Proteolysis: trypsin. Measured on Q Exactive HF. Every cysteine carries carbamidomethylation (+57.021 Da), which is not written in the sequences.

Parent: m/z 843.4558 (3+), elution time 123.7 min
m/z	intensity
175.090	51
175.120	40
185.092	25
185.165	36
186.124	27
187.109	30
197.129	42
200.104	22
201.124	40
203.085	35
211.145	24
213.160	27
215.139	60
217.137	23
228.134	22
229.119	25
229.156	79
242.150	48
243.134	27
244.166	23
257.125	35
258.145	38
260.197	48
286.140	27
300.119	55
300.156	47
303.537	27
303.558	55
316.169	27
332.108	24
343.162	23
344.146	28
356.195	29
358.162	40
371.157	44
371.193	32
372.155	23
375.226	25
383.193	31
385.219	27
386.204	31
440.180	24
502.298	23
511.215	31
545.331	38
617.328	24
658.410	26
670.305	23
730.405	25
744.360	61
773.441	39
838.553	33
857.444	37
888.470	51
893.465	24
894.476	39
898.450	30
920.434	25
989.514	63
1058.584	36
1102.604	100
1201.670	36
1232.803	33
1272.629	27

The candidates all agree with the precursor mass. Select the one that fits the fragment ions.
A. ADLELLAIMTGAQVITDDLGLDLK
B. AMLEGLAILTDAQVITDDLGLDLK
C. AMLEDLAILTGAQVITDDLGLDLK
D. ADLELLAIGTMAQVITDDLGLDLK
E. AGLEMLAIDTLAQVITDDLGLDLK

Option: C; peptide: AMLEDLAILTGAQVITDDLGLDLK. Matched ions (b and y): 10 for A, 11 for B, 13 for C, 10 for D and 11 for E.

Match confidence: 99%
Peaks accounted for: 175.09: a2; 203.09: b2; 257.13: internal GAQ; 260.20: y2; 286.14: internal DLG; 300.16: internal DLA; 316.17: b3; 332.11: internal TDD; 344.15: internal DDL; 356.20: internal GAQV; 358.16: internal LED; 375.23: y3; 545.33: y5; 658.41: y6; 744.36: b7; 773.44: y7; 857.44: b8; 888.47: y8; 989.51: y9; 1102.60: y10; 1201.67: y11